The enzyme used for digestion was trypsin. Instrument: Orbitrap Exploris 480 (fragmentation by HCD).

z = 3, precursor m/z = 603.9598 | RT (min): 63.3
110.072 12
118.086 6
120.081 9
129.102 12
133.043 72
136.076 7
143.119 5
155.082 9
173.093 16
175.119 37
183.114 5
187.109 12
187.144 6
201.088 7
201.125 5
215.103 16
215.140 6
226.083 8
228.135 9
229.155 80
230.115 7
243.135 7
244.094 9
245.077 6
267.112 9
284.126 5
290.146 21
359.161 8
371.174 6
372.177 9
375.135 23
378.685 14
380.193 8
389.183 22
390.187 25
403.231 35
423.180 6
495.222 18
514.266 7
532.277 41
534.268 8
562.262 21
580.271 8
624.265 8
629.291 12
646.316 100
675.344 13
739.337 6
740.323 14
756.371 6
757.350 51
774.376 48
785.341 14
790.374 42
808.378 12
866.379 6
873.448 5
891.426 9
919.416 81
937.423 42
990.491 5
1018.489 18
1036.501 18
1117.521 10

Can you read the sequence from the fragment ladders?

The precursor has m/z 603.9598 and charge 3+, which gives a neutral mass of 1808.858 Da.

y ladder, read from the C-terminal end, beginning with water plus a proton (19.018):
y1 175.119: +156.101 = R
y2 290.146: +115.027 = D
y3 403.231: +113.085 = L/I
y4 532.277: +129.046 = E
y5 646.316: +114.039 = N
y6 774.376: +128.060 = Q
y7 873.448: +99.072 = V
y9 1117.521: +244.073 = a gap consistent with D + E, or M(+15.99) + P
What is left from the last y ion to MH+: 692.34 = a gap of unknown composition

b series, N-terminal residue first, counted from a proton (1.007):
b2 201.088: +200.081 = a gap consistent with A + E
b 580.271: +379.183 = a gap of unknown composition
b 808.378: +228.107 = a gap consistent with D + L/I, or E + V, or M + P
b 937.423: +129.045 = E
b 1036.501: +99.078 = V

b 580.271 plus y 1117.521 differs from the neutral mass plus two protons by 113.08 = L/I
b 808.378 plus y 1117.521 differs from the neutral mass plus two protons by 115.03 = D

What the steps support is [200.081][379.183]LDEVQNELDR; they leave the rest open. Mass does not tell L from I, so L stands for either.

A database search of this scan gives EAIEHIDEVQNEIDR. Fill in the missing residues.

EA accounts for the 200.081 gap (calc. 200.080).
IEH accounts for the 379.183 gap (calc. 379.186).
Total: 1808.854 Da calculated, 1808.858 Da from the precursor.

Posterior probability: 99%
What each peak is: 110.072 [imm H], 173.093 [a2], 175.119 [y1], 201.088 [b2], 215.140 [int. IE-CO], 226.083 [int. NE-H2O], 228.135 [int. VQ], 243.135 [int. IE], 244.094 [int. NE], 245.077 [int. DE], 290.146 [y2], 378.685 [y6-H2O 2+], 380.193 [int. IEH], 403.231 [y3], 495.222 [int. EHID], 514.266 [y4-H2O], 532.277 [y4], 562.262 [b5-H2O], 580.271 [b5], 629.291 [y5-NH3], 646.316 [y5], 675.344 [b6-H2O], 756.371 [y6-H2O], 757.350 [y6-NH3], 774.376 [y6], 790.374 [b7-H2O], 808.378 [b7], 873.448 [y7], 919.416 [b8-H2O], 937.423 [b8], 1018.489 [b9-H2O], 1036.501 [b9], 1117.521 [y9]